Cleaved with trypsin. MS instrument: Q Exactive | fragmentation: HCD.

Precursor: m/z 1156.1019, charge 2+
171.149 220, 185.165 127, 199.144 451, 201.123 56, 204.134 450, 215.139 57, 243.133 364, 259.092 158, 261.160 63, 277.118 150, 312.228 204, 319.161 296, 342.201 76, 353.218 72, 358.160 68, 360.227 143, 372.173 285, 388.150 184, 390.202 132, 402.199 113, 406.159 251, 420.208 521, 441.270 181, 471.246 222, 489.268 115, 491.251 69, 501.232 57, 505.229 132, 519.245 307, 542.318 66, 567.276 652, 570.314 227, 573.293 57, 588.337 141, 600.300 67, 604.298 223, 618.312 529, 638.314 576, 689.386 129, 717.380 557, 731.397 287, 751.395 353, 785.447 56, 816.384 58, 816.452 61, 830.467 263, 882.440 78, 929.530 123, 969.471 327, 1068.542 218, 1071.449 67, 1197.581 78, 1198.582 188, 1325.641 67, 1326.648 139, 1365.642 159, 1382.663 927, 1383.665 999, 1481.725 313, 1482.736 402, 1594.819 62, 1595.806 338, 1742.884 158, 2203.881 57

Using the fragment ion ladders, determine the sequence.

Charge 2+ and m/z 1156.1019 put the neutral mass of the precursor at 2310.189 Da.

In the y series, reading runs from the C-terminus and begins at water plus a proton (19.018):
y2 204.134: +185.116 = a gap consistent with G + K
y3 319.161: +115.027 = D
y4 420.208: +101.047 = T
y5 567.276: +147.068 = F
y6 638.314: +71.038 = A
y7 751.395: +113.081 = L/I
y8 882.440: +131.045 = M
y9 969.471: +87.031 = S
y10 1068.542: +99.071 = V
y11 1197.581: +129.039 = E
y12 1325.641: +128.060 = Q
y13 1382.663: +57.022 = G
y14 1481.725: +99.062 = V
y15 1594.819: +113.094 = L/I
MH+ exceeds the last y ion by 716.38, corresponding to a gap, left open

b ladder, starting at 1.007 for a proton, read from the N-terminus:
b2 199.144: +198.137 = a mass that would fit V + V
b3 312.228: +113.084 = L/I
b4 441.270: +129.042 = E
b5 570.314: +129.044 = E
b6 717.380: +147.066 = F
b7 830.467: +113.087 = L/I
b8 929.530: +99.063 = V

Result: (198.137 Da)LEEFLVGQEVSMLAFTD(185.116 Da), incomplete where a mass is shown. Read L as L or I.

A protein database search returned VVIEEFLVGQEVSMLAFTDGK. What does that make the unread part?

VV accounts for the 198.137 gap (calc. 198.137).
GK accounts for the 185.116 gap (calc. 185.116).
The whole peptide comes to 2310.182 Da, against 2310.189 measured.

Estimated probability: 99%
Assignments:
204.134	y2 +GK
319.161	y3 +D
420.208	y4 +T
567.276	y5 +F
638.314	y6 +A
751.395	y7 +L
882.440	y8 +M
969.471	y9 +S
1068.542	y10 +V
1197.581	y11 +E
1325.641	y12 +Q
1382.663	y13 +G
1481.725	y14 +V
1594.819	y15 +L
199.144	b2 +VV
312.228	b3 +I
441.270	b4 +E
570.314	b5 +E
717.380	b6 +F
830.467	b7 +L
929.530	b8 +V
402.199	y4-H2O
1365.642	y13-NH3
171.149	a2
542.318	a5
689.386	a6
215.139	internal IE-CO
243.133	internal IE
259.092	internal EE
261.160	internal FL
277.118	internal EF
342.201	internal VIE
360.227	internal FLV
372.173	internal IEE
388.150	internal EEF-H2O
390.202	internal EFL
406.159	internal EEF
471.246	internal VIEE
489.268	internal EFLV
519.245	internal IEEF
1383.665	y13 isotope
1482.736	y14 isotope